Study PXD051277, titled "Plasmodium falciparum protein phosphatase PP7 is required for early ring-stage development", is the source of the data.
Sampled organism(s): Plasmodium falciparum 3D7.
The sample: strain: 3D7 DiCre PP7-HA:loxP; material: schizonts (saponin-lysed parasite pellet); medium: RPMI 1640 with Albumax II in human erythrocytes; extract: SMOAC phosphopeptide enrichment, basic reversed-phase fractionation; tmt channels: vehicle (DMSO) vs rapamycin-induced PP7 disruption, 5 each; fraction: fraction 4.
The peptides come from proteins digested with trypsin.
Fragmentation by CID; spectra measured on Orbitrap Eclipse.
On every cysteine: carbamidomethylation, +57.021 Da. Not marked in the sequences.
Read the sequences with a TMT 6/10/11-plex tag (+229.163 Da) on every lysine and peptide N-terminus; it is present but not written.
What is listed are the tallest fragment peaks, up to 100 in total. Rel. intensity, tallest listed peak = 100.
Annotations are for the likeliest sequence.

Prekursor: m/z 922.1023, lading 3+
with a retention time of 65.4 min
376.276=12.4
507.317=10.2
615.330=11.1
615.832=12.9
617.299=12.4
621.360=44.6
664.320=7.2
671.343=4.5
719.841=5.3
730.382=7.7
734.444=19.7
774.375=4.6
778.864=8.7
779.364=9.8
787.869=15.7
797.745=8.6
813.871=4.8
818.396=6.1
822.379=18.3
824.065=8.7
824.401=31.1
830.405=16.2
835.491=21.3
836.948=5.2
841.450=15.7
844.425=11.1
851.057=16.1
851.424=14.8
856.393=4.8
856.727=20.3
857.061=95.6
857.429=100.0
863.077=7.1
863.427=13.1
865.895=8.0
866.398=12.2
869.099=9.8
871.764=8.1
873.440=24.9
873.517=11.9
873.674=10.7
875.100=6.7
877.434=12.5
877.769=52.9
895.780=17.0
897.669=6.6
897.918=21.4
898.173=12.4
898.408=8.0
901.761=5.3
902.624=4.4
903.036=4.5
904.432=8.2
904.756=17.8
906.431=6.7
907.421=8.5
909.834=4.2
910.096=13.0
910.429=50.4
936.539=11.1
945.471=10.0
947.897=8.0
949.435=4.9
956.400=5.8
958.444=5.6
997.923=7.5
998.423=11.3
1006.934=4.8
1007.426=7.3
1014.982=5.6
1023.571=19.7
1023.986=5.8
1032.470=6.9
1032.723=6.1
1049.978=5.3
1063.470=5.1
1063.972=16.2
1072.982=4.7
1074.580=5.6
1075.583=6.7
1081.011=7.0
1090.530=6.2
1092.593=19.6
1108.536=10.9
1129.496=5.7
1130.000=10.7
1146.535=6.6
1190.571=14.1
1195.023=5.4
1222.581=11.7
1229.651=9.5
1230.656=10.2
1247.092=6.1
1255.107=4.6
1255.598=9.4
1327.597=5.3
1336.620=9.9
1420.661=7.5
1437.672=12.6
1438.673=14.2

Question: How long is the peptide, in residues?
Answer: 19 amino acid residues.

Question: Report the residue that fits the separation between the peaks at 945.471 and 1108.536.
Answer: Measured gap 163.065 versus residue mass 163.063: a match to tyrosine (Y).

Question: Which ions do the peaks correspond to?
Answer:
y1	376.276
y2	507.317
y9-H3PO4²⁺	615.330
y9-H3PO4²⁺ isotope	615.832
b3	617.299
y3	621.360
y9²⁺	664.320
b4	730.382
y4	734.444
b11-H2O²⁺	778.864
b11-H2O²⁺ isotope	779.364
b11²⁺	787.869
b12-H3PO4²⁺	822.379
y5	835.491
b5	844.425
b13-H3PO4²⁺	865.895
b13-H3PO4²⁺ isotope	866.398
y6	936.539
b6	945.471
b14-H2O²⁺	956.400
b15-H2O²⁺	1006.934
b15-NH3²⁺	1007.426
y7	1023.571
b16-H2O²⁺	1063.470
b7-H2O	1090.530
y8-H3PO4	1092.593
b7	1108.536
b17²⁺	1129.496
b17²⁺ isotope	1130.000
y8	1190.571
b18²⁺	1195.023
b8	1222.581
y9-H3PO4	1229.651
y9-H3PO4 isotope	1230.656
b9	1336.620
b10	1437.672
b10 isotope	1438.673

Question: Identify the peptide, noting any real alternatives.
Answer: EEEINTYNNTHS[Phospho]STTINMK
Match confidence: near certain

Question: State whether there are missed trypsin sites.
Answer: There are none.

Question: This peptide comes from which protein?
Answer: Zinc finger protein, putative (PF3D7_1433400, Q8ILC9), residues 1963 to 1981.

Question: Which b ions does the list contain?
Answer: b3, b4, b5, b6, b7, b8, b9, b10, b11, b17 and b18.

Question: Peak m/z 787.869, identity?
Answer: m/z 787.869, ion b11²⁺, the first 11 residues (EEEINTYNNTH), charge 2+.